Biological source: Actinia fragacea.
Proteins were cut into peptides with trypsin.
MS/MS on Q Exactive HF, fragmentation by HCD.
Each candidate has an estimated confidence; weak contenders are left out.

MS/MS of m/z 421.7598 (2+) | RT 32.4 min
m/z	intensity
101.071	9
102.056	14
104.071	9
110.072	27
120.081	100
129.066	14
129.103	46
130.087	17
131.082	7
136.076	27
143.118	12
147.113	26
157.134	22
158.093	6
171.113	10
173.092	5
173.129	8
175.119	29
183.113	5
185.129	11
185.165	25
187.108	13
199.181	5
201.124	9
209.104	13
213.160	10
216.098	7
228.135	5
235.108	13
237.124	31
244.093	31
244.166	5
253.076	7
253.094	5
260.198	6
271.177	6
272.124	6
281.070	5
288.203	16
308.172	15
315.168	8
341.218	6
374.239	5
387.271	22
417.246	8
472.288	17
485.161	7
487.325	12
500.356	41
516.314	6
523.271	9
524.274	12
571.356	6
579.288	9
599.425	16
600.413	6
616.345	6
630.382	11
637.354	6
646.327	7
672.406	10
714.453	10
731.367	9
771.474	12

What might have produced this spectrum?
AGDVLVIR
Estimated probability: 99%

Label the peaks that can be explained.
175.119 (y1), 288.203 (y2), 387.271 (y3), 500.356 (y4), 599.425 (y5), 714.453 (y6), 771.474 (y7), 129.066 (b2), 244.093 (b3), 158.093 (y1-NH3), 271.177 (y2-NH3), 101.071 (a2), 216.098 (a3), 272.124 (int(GDV))

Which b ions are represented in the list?
b2 and b3.